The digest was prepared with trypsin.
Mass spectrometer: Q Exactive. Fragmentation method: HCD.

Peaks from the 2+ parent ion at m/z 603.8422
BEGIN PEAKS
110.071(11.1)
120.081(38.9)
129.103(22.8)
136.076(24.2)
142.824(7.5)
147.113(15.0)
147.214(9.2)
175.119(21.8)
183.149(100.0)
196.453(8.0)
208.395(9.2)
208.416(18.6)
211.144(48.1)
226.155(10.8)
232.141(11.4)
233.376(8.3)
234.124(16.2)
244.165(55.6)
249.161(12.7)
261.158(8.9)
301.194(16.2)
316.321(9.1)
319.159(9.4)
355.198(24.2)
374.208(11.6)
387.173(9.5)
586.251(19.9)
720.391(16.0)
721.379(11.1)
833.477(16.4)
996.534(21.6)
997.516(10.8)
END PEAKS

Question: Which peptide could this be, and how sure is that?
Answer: PIYISLFEPK
Reliability: 99%

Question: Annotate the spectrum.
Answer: imm. F = 120.081; y1-H2O+ = 129.103; imm. Y = 136.076; y1+ = 147.113; a2+ = 183.149; b2+ = 211.144; y2-H2O+ = 226.155; y2+ = 244.165; int LF = 261.158; y3-H2O+ = 355.198; b3+ = 374.208; y6+ = 720.391; y7+ = 833.477; y8+ = 996.534

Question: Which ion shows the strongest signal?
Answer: That's a2+ at m/z 183.149, in other words the first 2 residues (PI), charge 1+, minus CO.

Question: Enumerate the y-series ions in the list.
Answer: y1, y2, y6, y7 and y8.

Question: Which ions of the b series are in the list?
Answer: b2 and b3.